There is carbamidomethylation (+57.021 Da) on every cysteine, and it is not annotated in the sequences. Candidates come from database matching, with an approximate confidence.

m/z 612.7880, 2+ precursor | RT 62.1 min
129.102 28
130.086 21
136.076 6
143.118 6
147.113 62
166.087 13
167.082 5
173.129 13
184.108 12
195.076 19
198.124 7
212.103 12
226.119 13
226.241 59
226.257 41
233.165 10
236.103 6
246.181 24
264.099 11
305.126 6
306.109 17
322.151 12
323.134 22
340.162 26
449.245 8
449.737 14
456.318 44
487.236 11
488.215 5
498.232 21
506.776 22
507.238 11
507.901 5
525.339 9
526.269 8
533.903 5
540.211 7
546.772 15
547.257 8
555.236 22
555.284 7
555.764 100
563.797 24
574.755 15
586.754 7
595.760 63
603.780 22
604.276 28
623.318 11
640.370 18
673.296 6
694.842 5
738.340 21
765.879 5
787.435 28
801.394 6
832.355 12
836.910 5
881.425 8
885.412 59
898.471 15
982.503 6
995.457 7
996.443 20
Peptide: NPQFDS(+79.97)PLVK
How sure: confident, 99%
Mods: phosphorylation on S6; Elemental formula: C52H82N13O19P; Monoisotopic mass: 1223.5588 Da; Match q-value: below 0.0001
Marked peaks: 129.102 y1-H2O | 130.086 y1-NH3 | 147.113 y1 | 184.108 a2 | 195.076 b2-NH3 | 198.124 internal PQ-CO | 212.103 b2 | 226.119 internal PQ | 246.181 y2 | 322.151 b3-H2O | 323.134 b3-NH3 | 340.162 b3 | 456.318 y4 | 488.215 internal PQFD | 498.232 y8-H2O^2 | 506.776 y9-H3PO4^2 | 507.238 y8^2 | 525.339 y5-H3PO4 | 547.257 y9-NH3^2 | 555.764 y9^2 | 563.797 parent-H3PO4^2 | 603.780 parent-H2O^2 | 604.276 parent-NH3^2 | 623.318 y5 | 640.370 y6-H3PO4 | 738.340 y6 | 787.435 y7-H3PO4 | 885.412 y7 | 995.457 y8-H2O | 996.443 y8-NH3

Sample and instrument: The sample derives from Arabidopsis thaliana. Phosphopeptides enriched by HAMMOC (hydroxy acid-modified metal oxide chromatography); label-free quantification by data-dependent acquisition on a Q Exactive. The sample: strain: Col-0; genotype: wild type; material: root; treatment: abscisic acid (ABA); dose: 50 µM; time: 0 min; extract: phosphopeptide enrichment (HAMMOC). The enzyme used for digestion was trypsin. Spectra from Q Exactive, fragmentation method HCD.